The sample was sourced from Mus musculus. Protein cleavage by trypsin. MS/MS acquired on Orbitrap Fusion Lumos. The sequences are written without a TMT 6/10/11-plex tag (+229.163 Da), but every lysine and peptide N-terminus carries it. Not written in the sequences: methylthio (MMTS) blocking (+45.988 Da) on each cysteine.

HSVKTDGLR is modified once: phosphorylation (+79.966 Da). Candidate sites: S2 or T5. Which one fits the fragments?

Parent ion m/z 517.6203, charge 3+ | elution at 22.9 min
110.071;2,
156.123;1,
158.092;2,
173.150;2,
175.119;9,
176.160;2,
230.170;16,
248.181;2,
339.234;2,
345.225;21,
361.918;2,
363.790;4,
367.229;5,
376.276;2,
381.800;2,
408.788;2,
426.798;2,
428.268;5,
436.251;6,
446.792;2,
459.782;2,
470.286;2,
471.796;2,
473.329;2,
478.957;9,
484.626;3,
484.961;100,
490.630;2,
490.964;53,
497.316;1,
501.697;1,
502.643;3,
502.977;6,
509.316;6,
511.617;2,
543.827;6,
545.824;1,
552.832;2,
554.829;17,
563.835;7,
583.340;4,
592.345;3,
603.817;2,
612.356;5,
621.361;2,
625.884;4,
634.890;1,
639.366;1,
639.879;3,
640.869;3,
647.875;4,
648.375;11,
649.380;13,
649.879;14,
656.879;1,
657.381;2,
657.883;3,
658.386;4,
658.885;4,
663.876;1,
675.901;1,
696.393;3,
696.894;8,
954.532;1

The evidence from y6++ at 459.782 and y7++ at 509.316 fits S2 and not T5. Position of the modification: S2. Written out: HS[Phospho]VKTDGLR.

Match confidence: 0.99
Labelled peaks: precursor-H3PO4+++ 484.961, y3 345.225, b6-H3PO4++ 554.829, tag ion 230.170, y1 175.119, y7++ 509.316, y8-H3PO4++ 543.827, b2-H3PO4 436.251, b1 367.229, b7-H3PO4++ 583.340, b8-H3PO4++ 639.879, y6++ 459.782, b6++ 603.817, y1-NH3 158.092, precursor-H2O+++ 511.617, b4-H3PO4++ 446.792, immonium H 110.071, a1 339.234, b5-H3PO4++ 497.316